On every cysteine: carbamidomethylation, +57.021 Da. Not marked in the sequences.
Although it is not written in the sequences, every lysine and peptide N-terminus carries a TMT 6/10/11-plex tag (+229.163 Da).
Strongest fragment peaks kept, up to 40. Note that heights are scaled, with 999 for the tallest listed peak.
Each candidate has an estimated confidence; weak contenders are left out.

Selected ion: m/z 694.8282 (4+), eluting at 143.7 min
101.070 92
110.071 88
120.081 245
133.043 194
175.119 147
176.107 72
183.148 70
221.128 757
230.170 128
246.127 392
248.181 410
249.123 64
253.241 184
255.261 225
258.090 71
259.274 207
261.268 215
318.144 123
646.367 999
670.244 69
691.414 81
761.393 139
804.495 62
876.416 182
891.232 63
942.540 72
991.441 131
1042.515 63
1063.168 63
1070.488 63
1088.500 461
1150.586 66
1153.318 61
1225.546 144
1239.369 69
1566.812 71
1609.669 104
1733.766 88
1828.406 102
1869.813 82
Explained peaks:
646.367	y5
1088.500	y9
120.081	immonium F
133.043	immonium C(cam)
876.416	y7
175.119	y1
1225.546	y10
761.393	y6
991.441	y8
230.170	intact tag
110.071	immonium H
1070.488	y9-H2O
Candidate: TFCLPCDEVSIHPDDDPINFR
ID confidence: 90%
Formula: C118[13C]4H183N30[15N]O39S2; Monoisotopic mass: 2775.2835 Da; Precursor error: +0.1 ppm; Cleavages seen: 7 of 20; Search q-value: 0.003; Precursor neutral mass: 2775.284 Da; Residues whose order the peaks leave open: T1-I11, P17-F20

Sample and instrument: In terms of species, the sample is from Mytilus galloprovincialis. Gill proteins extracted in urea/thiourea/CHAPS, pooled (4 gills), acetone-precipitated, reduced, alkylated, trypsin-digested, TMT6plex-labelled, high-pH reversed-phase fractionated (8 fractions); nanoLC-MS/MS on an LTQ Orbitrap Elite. Experimental condition: run type: fraction series; material: gills; mixed conditions: control, solvent control (acetone) and TDCPP 10 µg/L at 7 and 28 days; extract: high pH reversed-phase peptide fraction; fraction: fraction 3. Protein digestion was performed with trypsin. Run on LTQ Orbitrap Elite.